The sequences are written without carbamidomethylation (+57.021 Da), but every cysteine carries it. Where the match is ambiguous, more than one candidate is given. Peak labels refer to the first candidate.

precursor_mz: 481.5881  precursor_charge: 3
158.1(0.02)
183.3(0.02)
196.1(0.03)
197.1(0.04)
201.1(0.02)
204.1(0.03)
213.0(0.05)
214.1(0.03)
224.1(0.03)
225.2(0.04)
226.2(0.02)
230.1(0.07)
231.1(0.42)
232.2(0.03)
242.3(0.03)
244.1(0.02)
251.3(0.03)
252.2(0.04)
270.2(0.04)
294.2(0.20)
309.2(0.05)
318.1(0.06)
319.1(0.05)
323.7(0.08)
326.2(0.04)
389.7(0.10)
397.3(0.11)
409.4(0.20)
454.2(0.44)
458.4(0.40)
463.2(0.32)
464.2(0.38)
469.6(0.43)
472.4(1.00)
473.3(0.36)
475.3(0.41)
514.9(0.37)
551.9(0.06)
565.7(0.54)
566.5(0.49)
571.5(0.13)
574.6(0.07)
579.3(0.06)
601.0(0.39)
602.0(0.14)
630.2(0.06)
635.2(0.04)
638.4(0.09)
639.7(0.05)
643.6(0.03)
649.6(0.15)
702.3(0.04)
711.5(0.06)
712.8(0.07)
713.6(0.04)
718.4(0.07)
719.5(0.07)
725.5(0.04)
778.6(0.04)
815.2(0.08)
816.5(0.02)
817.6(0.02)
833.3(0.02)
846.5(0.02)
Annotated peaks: 294.2 y2, 409.4 y3, 579.3 y5, 389.7 y7++, 458.4 y8++, 514.9 y9++, 565.7 y10++, 601.0 y11++, 242.3 b2, 224.1 b2-H2O, 397.3 b4-NH3, 475.3 precursor-H2O+++
Peptide matches:
* QIATLHAQVADM[Oxidation]K isolated at M+1: very likely, 85%
* RRTITYFDSQR: long shot, 10%
PTMs: oxidation on M12
Share of listed intensity explained: 32%
Precursor neutral mass: 1441.742 Da (M+1 peak)
Residues whose order the peaks leave open: Q1-I2, A7-Q8, V9-A10, M12-K13

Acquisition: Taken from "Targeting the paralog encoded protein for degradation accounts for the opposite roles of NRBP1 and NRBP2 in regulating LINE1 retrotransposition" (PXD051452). The sample analysed here came from Homo sapiens. The sample: strain: MCF-7; material: cells; extract: immunoprecipitate, in-gel trypsin digest. Enzyme: trypsin. MS2 resolution: low (0.5 m/z tolerance).